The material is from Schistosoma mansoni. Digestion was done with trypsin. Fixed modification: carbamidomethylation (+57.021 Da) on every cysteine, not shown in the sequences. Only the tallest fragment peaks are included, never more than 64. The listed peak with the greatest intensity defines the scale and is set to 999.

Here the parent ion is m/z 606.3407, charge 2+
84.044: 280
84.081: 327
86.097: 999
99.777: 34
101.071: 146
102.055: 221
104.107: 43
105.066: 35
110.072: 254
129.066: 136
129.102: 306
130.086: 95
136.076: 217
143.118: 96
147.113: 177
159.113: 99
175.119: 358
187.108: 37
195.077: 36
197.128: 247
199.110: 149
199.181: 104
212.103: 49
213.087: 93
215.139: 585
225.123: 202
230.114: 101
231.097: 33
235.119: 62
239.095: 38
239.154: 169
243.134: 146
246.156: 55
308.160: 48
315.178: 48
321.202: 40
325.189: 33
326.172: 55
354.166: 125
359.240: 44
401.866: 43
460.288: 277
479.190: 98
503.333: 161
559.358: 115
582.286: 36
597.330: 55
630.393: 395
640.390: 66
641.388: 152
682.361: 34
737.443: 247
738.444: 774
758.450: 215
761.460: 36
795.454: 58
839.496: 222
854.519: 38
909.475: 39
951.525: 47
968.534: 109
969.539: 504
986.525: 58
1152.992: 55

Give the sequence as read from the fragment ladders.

A precursor at m/z 606.3407 with charge 2+ means a neutral mass of 1210.667 Da.

The y ions, taken from the C-terminus, build up from water plus a proton (19.018):
y1 175.119: +156.101 = R
y2 246.156: +71.037 = A
y3 359.240: +113.084 = L/I
y4 460.288: +101.048 = T
y5 559.358: +99.070 = V
y6 630.393: +71.035 = A
y7 758.450: +128.057 = Q
The last y ion falls 453.22 short of MH+, which corresponds to residues not identified by this step

The b series goes from the N-terminus, and its starting value is a proton (1.007):
b? 225.123: +224.116 = residues not identified by this step
b? 326.172: +101.049 = T
b? 582.286: +256.114 = perhaps Q + Q

Between the cleavages of b 326.172 and y 758.450, by the precursor mass: 128.06 = Q

That gives [gap 224.116]TQQAVTLAR; these steps do not settle the rest. Each L may be isoleucine.

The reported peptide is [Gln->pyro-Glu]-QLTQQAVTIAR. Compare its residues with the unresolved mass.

- [Gln->pyro-Glu]-QL: calculated 224.116, observed 224.116
The whole peptide comes to 1210.667 Da, against 1210.667 measured.

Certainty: very high, 99%
Identified fragments: 86.10 [imm(L/I)], 969.54 [y9-H2O], 630.39 [y6], 175.12 [y1], 84.04 [a1], 460.29 [y4], 197.13 [a2], 758.45 [y7], 225.12 [b2], 101.07 [imm(Q)], 559.36 [y5], 246.16 [y2], 597.33 [precursor-H2O^2], 326.17 [b3], 308.16 [b3-H2O], 359.24 [y3], 582.29 [b5]